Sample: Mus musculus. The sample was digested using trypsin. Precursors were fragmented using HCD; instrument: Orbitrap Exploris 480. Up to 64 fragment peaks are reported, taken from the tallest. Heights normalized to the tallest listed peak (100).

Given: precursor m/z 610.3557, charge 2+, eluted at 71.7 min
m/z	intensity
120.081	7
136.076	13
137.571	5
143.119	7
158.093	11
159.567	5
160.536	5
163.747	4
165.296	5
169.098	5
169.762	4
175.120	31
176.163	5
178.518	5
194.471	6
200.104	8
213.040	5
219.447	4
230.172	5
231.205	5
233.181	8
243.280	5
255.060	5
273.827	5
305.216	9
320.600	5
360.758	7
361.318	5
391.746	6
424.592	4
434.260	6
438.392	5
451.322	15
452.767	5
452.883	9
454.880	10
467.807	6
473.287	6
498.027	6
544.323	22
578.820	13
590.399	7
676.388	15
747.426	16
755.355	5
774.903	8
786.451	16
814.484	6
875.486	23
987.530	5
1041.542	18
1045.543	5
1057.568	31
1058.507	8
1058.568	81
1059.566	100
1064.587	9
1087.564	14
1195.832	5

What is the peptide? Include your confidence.
(+304.21)-ELEAQLGR, 0.95

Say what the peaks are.
y1-NH3+ (158.09); y1+ (175.12); intact tag (305.22); b1+ (434.26); y4+ (473.29); y5+ (544.32); b3+ (676.39); b4+ (747.43); y7+ (786.45); b5+ (875.49)

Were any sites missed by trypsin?
None present.

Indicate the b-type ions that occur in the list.
b1, b3, b4 and b5.

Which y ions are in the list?
y1, y4, y5 and y7.

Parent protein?
Centrosomal protein CCDC61 (Ccdc61, Q3UJV1), residues 192 to 199.